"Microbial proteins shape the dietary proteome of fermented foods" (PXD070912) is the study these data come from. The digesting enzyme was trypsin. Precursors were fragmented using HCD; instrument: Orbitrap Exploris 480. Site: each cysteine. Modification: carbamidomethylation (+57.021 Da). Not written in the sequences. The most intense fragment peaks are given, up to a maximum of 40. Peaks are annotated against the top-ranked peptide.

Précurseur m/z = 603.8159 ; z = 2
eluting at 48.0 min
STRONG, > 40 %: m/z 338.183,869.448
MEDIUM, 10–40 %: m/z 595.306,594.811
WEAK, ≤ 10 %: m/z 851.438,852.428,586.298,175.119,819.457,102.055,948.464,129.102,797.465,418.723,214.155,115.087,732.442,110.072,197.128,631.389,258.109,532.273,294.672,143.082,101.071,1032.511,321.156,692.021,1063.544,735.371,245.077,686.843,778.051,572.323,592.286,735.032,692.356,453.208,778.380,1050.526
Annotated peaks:
175.119: y1
338.183: y2
453.208: y3
418.723: y6(2+)
869.448: b7
1032.511: b8
321.156: y2-NH3
592.286: y4-NH3
851.438: b7-H2O
852.428: b7-NH3
101.071: a1
214.155: a2
594.811: prec-H2O(2+)
595.306: prec-NH3(2+)
102.055: imm. E
Assignment: QLENLRDYR
Estimated confidence: 95%
Alternatives: -
Modifications: none
Chemical formula: C51H83N17O17
Theoretical neutral mass: 1205.6153 Da
Precursor mass error: +1.6 ppm
Matched intensity: 79%
Bonds covered: 4 of 8
Observed mass: 1205.617 Da
Specificity: one end was not made by the enzyme